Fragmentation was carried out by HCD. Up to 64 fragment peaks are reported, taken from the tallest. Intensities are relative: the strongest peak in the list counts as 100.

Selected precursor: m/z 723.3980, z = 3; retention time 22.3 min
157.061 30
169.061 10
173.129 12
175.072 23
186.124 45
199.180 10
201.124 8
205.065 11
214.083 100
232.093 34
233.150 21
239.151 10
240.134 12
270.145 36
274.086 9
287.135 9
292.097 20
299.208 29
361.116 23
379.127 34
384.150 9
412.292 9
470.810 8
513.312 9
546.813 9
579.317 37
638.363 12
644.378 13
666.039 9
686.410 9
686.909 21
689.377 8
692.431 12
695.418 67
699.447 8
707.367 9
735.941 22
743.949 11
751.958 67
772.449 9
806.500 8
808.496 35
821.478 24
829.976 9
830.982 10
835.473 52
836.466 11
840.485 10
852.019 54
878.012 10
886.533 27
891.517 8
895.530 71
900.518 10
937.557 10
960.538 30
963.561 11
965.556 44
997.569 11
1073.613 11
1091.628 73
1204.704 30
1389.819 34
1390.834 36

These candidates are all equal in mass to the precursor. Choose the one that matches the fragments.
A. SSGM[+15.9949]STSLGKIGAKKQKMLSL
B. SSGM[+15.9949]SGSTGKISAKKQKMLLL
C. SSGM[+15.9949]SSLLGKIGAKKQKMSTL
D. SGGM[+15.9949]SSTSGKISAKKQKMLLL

C = SSGM[+15.9949]SSLLGKIGAKKQKMSTL. Ion matches (b and y): 6 for A, 6 for B, 17 for C and 0 for D.

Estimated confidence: 99%
Peak labels: {"b2-H2O": 157.061, "int. SL-CO": 173.129, "b2": 175.072, "int. GK": 186.124, "int. SL": 201.124, "int. GM[+15.9949]": 205.065, "b3-H2O": 214.083, "b3": 232.093, "y2": 233.150, "int. SGM[+15.9949]-H2O": 274.086, "int. SGM[+15.9949]": 292.097, "int. LGK": 299.208, "b4-H2O": 361.116, "b4": 379.127, "int. LLGK": 412.292, "y5": 579.317, "y13-H2O(2+)": 686.410, "y13-NH3(2+)": 686.909, "y6-H2O": 689.377, "y13(2+)": 695.418, "y6": 707.367, "y14(2+)": 751.958, "y15(2+)": 808.496, "y7": 835.473, "y16(2+)": 852.019, "y17-H2O(2+)": 886.533, "y17(2+)": 895.530, "y18-NH3(2+)": 960.538, "y8": 963.561, "y19-CH4SO(2+)": 965.556, "y19(2+)": 997.569, "y10-H2O": 1073.613, "y10": 1091.628, "y11": 1204.704, "y13": 1389.819, "y13 iso1": 1390.834}